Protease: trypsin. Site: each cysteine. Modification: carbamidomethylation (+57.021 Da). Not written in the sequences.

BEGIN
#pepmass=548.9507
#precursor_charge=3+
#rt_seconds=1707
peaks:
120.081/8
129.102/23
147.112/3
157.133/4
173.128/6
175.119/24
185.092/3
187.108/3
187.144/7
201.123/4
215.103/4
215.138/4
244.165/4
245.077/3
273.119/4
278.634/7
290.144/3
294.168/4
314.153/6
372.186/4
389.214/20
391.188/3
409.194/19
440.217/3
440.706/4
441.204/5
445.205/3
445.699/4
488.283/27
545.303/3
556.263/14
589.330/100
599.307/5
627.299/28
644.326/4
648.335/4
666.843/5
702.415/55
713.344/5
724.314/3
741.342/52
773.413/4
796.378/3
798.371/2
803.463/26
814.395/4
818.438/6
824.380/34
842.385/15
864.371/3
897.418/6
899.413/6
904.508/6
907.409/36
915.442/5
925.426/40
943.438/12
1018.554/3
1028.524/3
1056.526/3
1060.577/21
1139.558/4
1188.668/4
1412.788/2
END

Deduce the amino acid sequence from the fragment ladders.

The neutral mass calculated from the precursor m/z 548.9507 and charge 3+ is 1643.830 Da.

The y ladder begins at 19.018 (water plus a proton) and is read from the C-terminus:
y1 175.119: +156.101 = R
y2 290.144: +115.025 = D
y3 389.214: +99.070 = V
y4 488.283: +99.069 = V
y5 589.330: +101.047 = T
y6 702.415: +113.085 = L/I
y7 803.463: +101.048 = T
y8 904.508: +101.045 = T
y9 1018.554: +114.046 = N
From: last y ion; to: whole peptide (MH+); difference: 626.28 = a gap (residues unknown)

b series, read from the N-terminus, beginning at a proton (1.007):
b2 294.168: +293.161 = maybe H + R; order not shown
b3 409.194: +115.026 = D
b4 556.263: +147.069 = F
b5 627.299: +71.036 = A
b6 741.342: +114.043 = N
b7 842.385: +101.043 = T
b8 943.438: +101.053 = T
b9 1056.526: +113.088 = L/I

What the steps support is [293.161 Da]DFANTTLTVVDR; they leave the rest open. I and L are not distinguished.

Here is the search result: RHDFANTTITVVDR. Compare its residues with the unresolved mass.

RH accounts for the 293.161 gap (calc. 293.160).
Its calculated mass is 1643.838 Da, and the precursor gives 1643.830.

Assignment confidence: probable
Assigned peaks: 120.081 [imm. F]; 173.128 [internal-TV-CO]; 175.119 [y1]; 187.108 [internal-VD-CO]; 187.144 [internal-TI-CO]; 201.123 [internal-TV]; 215.103 [internal-VD]; 215.138 [internal-TI]; 273.119 [y2-NH3]; 278.634 [b4++]; 290.144 [y2]; 294.168 [b2]; 314.153 [b5++]; 372.186 [y3-NH3]; 389.214 [y3]; 391.188 [b3-H2O]; 409.194 [b3]; 488.283 [y4]; 545.303 [y10++]; 556.263 [b4]; 589.330 [y5]; 599.307 [a5]; 627.299 [b5]; 702.415 [y6]; 713.344 [a6]; 724.314 [b6-NH3]; 741.342 [b6]; 803.463 [y7]; 814.395 [a7]; 824.380 [b7-H2O]; 842.385 [b7]; 904.508 [y8]; 915.442 [a8]; 925.426 [b8-H2O]; 943.438 [b8]; 1018.554 [y9]; 1028.524 [a9]; 1056.526 [b9]; 1139.558 [b10-H2O]